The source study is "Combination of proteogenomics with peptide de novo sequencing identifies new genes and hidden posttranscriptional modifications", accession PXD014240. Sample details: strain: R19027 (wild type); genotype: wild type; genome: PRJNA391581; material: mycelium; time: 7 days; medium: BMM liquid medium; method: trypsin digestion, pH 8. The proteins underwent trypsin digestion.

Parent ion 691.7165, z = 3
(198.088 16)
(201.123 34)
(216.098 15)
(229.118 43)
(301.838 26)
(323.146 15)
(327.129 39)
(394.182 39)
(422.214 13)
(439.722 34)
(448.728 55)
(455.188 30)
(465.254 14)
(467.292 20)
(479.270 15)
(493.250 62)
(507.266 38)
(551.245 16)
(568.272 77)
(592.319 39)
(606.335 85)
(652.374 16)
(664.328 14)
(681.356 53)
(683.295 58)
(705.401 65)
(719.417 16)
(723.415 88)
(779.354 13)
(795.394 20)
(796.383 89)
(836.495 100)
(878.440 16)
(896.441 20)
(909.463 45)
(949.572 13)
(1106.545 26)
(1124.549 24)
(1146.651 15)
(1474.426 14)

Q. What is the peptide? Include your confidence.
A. LDPNDQLINTLLANAHVVL (confidence 98%)

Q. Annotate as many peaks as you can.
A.
* 836.50 = y8
* 796.38 = b7
* 723.42 = y7
* 568.27 = int. PNDQL
* 683.30 = b6
* 681.36 = int. PNDQLI
* 909.46 = b8
* 229.12 = b2
* 394.18 = int. ANAH
* 327.13 = int. DPN
* 201.12 = a2
* 455.19 = int. PNDQ
* 1106.55 = b10-H2O
* 1124.55 = b10
* 467.29 = y4
* 652.37 = y6
* 198.09 = int. NT-H2O
* 1146.65 = y11-H2O
* 216.10 = int. NT
* 323.15 = int. NAH
* 949.57 = y9
* 779.35 = b7-NH3
* 422.21 = int. NAHV

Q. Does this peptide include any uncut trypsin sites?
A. No.

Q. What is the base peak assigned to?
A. The ion y8 gives the peak at m/z 836.495; it corresponds to the last 8 residues (LANAHVVL), charge 1+.

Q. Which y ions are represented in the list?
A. y4, y6, y7, y8 and y9.

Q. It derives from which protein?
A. Glycosyl transferase family 1 domain-containing protein (SMACR_05699, A0A8S8ZNX9), residues 711 to 729.